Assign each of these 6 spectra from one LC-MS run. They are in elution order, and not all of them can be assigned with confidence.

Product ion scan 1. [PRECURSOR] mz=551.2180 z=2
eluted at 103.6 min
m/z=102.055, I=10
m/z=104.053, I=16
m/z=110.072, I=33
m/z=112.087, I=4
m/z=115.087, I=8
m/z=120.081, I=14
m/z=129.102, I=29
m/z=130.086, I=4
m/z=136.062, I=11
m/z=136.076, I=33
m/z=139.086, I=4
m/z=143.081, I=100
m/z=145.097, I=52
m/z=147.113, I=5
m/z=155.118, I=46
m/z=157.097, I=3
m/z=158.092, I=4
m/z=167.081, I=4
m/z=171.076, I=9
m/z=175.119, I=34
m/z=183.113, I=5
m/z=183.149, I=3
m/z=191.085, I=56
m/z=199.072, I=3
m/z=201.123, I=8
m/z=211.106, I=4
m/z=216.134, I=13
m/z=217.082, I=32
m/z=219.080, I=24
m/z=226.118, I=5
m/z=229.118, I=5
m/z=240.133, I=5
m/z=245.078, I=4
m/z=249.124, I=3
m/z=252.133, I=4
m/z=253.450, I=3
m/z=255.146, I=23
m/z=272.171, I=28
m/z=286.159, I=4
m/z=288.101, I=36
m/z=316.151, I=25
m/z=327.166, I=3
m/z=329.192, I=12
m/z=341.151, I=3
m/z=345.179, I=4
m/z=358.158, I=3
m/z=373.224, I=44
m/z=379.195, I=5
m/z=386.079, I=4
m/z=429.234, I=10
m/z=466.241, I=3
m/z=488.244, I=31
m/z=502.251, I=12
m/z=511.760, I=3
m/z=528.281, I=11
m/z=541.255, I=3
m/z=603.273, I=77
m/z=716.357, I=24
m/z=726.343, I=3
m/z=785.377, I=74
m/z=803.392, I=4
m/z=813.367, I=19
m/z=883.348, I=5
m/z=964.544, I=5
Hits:
- SMS[+79.9663]IDDTPR - 99%
PTMs: phosphorylation on S3 | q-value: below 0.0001
Fragment annotation: y1 (175.119), y2 (272.171), y3 (373.224), y4 (488.244), y5 (603.273), y6 (716.357), y7 (883.348), b2 (219.080), b3 (386.079), y1-NH3 (158.092), y2-NH3 (255.146), y7-H3PO4 (785.377), b3-H3PO4 (288.101), a2 (191.085), internal DT-H2O (199.072), internal ID-CO (201.123), internal DT (217.082), internal ID (229.118), immonium M (104.053), immonium R-NH3 (112.087)

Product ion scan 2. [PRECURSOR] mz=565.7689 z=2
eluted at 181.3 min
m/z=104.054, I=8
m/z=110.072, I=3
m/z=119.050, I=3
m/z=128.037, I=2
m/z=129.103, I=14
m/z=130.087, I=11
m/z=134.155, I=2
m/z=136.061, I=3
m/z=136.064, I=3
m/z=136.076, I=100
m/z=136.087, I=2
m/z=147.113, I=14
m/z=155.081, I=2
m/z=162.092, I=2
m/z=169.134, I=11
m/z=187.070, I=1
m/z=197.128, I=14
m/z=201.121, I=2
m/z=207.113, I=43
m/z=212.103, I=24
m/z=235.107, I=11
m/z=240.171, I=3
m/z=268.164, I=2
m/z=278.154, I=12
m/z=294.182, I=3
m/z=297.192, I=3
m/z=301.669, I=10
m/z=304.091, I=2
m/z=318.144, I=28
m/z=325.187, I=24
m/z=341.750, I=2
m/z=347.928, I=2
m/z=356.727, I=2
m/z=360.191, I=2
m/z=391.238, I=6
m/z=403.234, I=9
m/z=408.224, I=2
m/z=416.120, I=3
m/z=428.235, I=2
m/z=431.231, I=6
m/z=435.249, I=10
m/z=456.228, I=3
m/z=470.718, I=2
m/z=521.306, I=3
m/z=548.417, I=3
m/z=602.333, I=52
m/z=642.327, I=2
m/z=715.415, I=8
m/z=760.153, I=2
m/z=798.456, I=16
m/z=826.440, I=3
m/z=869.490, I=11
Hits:
- YAT[+79.9663]LPNIMK - 99%
PTMs: phosphorylation on T3 | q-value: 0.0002
Fragment annotation: y1 (147.113), y2 (278.154), y3 (391.238), y5 (602.333), y5^2+ (301.669), y6 (715.415), b2 (235.107), b3 (416.120), y1-H2O (129.103), y1-NH3 (130.087), y7-H3PO4 (798.456), y8-H3PO4 (869.490), y8-H3PO4^2+ (435.249), b3-H3PO4 (318.144), b4-H3PO4 (431.231), b6-H3PO4 (642.327), a2 (207.113), internal PN (212.103), internal LPN (325.187), internal PNIM (456.228), immonium M (104.054), immonium Y (136.076)

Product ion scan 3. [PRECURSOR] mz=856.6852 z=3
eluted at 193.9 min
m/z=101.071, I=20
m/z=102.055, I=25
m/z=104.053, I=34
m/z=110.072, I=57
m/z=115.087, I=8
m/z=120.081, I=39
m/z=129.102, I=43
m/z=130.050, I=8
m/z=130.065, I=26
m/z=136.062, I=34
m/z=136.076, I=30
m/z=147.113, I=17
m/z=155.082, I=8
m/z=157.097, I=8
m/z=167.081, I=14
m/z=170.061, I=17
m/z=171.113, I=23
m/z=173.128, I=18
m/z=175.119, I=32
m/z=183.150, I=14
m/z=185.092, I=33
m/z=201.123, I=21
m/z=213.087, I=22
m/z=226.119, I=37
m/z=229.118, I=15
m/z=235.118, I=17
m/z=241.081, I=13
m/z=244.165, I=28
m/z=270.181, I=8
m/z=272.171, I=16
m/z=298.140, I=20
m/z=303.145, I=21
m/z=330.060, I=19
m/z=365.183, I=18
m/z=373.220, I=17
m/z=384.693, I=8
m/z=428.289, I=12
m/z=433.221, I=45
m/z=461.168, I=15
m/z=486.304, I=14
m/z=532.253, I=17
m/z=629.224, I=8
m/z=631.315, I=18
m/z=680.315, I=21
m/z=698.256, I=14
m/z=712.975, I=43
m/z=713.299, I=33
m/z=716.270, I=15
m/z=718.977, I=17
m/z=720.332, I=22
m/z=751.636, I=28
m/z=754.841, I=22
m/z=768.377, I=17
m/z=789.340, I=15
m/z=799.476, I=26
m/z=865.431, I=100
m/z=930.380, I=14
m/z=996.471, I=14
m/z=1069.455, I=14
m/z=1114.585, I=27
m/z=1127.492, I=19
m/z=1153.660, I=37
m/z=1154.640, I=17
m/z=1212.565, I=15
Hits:
- LSDPPTS[+79.9663]PSS[+79.9663]PSQMMPHVQTHF - 85%
- LSDPPTSPS[+79.9663]S[+79.9663]PSQMMPHVQTHF - 10%
Localization is not certain.
PTMs: phosphorylation on S7 and phosphorylation on S10
Fragment annotation, assuming the first: y2 (303.145), y4 (532.253), y5 (631.315), y6 (768.377), y6^2+ (384.693), y7 (865.431), y7^2+ (433.221), y8 (996.471), y12^2+ (720.332), y19^3+ (751.636), b2 (201.123), y13-H3PO4^2+ (754.841), y16-H3PO4^2+ (930.380), b3-H2O (298.140), a2 (173.128), immonium Q (101.071), immonium M (104.053), immonium H (110.072), immonium F (120.081)

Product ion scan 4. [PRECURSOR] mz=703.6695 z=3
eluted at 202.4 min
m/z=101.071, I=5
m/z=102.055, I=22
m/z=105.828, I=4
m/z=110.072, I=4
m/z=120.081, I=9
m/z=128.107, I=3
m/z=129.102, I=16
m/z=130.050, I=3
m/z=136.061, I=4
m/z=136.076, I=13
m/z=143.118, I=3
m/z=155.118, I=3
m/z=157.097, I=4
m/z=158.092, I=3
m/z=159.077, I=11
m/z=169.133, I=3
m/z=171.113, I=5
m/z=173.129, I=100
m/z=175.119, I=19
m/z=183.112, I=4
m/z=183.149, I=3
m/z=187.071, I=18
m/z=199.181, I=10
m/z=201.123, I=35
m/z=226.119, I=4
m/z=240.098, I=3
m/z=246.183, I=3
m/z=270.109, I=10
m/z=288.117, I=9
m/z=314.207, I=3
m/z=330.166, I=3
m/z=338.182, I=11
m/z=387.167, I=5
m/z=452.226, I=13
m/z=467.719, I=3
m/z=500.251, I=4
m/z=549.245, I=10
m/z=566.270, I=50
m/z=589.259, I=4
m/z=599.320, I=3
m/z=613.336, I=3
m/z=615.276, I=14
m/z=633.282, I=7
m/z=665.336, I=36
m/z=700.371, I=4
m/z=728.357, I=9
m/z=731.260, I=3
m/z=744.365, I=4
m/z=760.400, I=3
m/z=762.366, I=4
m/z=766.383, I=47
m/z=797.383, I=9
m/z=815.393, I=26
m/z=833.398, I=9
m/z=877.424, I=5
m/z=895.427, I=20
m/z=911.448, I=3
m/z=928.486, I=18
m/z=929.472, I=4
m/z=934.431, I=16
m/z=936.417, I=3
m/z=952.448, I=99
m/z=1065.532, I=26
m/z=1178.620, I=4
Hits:
- TVLDTS[+79.9663]YALIGETVNNYR - 65%
- TVLDT[+79.9663]SYALIGETVNNYR - 30%
Localization is not certain.
Fragment annotation, assuming the first: y1 (175.119), y2 (338.182), y3 (452.226), y4 (566.270), y5 (665.336), y6 (766.383), y7 (895.427), y8 (952.448), y9 (1065.532), y10 (1178.620), b2 (201.123), b3 (314.207), y1-NH3 (158.092), y4-NH3 (549.245), y7-H2O (877.424), y8-H2O (934.431), y8-H2O^2+ (467.719), b2-H2O (183.112), b7-H3PO4 (762.366), b8-H3PO4 (833.398), a2 (173.129), internal IG-CO (143.118), internal GE-CO (159.077), internal IG (171.113), internal GE (187.071), internal GET-H2O (270.109), internal GET (288.117), internal LDT (330.166), immonium E (102.055), immonium Y (136.076)

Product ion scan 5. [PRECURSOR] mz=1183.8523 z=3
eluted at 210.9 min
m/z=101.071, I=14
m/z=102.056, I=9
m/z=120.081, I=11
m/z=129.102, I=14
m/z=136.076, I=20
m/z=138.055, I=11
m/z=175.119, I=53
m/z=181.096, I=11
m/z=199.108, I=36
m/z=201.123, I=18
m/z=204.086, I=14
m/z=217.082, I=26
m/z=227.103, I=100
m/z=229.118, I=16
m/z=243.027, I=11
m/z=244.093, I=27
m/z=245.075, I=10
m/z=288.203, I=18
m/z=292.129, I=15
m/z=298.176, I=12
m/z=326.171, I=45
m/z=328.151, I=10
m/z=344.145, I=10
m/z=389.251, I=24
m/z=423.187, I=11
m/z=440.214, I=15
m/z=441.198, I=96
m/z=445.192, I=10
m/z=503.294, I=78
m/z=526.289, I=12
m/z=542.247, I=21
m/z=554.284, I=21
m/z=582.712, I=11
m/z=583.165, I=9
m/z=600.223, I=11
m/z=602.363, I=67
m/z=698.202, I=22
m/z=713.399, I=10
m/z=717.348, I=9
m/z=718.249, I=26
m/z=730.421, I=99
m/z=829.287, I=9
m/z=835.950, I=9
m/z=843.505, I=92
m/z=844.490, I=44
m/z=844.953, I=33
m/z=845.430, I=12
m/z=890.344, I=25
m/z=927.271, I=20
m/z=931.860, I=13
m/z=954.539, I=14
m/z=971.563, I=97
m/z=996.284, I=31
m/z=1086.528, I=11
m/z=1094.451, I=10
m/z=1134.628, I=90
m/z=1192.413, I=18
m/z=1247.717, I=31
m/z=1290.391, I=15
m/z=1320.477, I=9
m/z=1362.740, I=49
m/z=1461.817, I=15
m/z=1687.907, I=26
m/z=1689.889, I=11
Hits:
- KGS[+79.9663]DDDGGDS[+79.9663]PVQDIDTPEVDLYQLQVNTLR - 99%
PTMs: phosphorylation on S3 and phosphorylation on S10 | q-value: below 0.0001
Fragment annotation: y1 (175.119), y2 (288.203), y3 (389.251), y4 (503.294), y5 (602.363), y6 (730.421), y7 (843.505), y8 (971.563), y9 (1134.628), y10 (1247.717), y11 (1362.740), y12 (1461.817), y14 (1687.907), b6 (698.202), b9 (927.271), b12 (1290.391), y6-NH3 (713.399), y8-NH3 (954.539), b6-H3PO4 (600.223), b12-H3PO4 (1192.413), b13-H3PO4 (1320.477), b14-H3PO4^2+ (718.249), internal TP-H2O (181.096), internal TP (199.108), internal DI-CO (201.123), internal DT (217.082), internal PE (227.103), internal DI (229.118), internal QD (244.093), internal YQ (292.129), internal PEV (326.171), internal TPE (328.151), internal DID (344.145), internal PVQD (440.214), internal PEVD (441.198), internal DIDT (445.192), internal PEVDL (554.284), internal PEVDLY (717.348), immonium Q (101.071), immonium E (102.056), immonium Y (136.076)

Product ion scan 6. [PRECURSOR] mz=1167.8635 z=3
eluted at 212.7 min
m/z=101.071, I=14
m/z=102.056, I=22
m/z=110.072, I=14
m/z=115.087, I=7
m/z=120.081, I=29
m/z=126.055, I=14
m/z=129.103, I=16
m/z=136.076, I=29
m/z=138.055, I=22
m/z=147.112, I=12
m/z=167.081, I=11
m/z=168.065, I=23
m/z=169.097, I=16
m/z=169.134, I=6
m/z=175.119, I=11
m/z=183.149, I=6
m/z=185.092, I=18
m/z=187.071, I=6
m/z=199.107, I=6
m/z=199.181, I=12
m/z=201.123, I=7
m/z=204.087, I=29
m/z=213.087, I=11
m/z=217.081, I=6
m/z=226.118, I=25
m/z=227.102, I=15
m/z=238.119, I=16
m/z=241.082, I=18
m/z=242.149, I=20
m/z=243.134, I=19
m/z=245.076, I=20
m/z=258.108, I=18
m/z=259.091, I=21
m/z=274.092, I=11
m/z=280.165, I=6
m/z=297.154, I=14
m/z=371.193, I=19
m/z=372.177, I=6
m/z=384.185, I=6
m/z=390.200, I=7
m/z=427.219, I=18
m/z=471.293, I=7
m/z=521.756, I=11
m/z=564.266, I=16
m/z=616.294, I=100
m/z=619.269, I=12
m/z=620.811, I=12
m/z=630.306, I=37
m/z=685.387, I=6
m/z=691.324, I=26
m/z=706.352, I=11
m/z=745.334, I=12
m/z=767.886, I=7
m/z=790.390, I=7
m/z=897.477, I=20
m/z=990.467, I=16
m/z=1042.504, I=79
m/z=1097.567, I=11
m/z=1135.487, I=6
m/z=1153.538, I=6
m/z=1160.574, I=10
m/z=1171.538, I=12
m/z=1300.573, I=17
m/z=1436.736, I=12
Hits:
- ET[+79.9663]INNLDTSSSDFTILQEIEEPSLEPENEK - 35%
- ETINNLDTS[+79.9663]SSDFTILQEIEEPSLEPENEK - 15%
- ETINNLDT[+79.9663]SSSDFTILQEIEEPSLEPENEK - 10%
- ETINNLDTSS[+79.9663]SDFTILQEIEEPSLEPENEK - 10%
Localization is not certain.
Fragment annotation, assuming the first: y1 (147.112), y3 (390.200), y5 (616.294), y6 (745.334), y9 (1042.504), y9^2+ (521.756), y10 (1171.538), y1-H2O (129.103), y10-H2O (1153.538), b2-H3PO4 (213.087), a1 (102.056), internal LQE (371.193), internal EIE (372.177), internal EPSL (427.219), immonium Q (101.071), immonium F (120.081)

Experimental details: Organism of origin: Homo sapiens. Cells lysed in guanidine HCl, trypsin digested, desalted on C18, phosphopeptides enriched by Fe3+-IMAC; nanoLC 3.5 h gradient on C18, Q Exactive Plus, data-dependent HCD, label-free. Sample conditions: health: multiple myeloma; strain: AMO-1; extract: phosphopeptide enrichment (Fe3+-IMAC). Peptides were generated by digestion with trypsin. Peptides were fragmented with HCD and the spectra were recorded on Q Exactive Plus.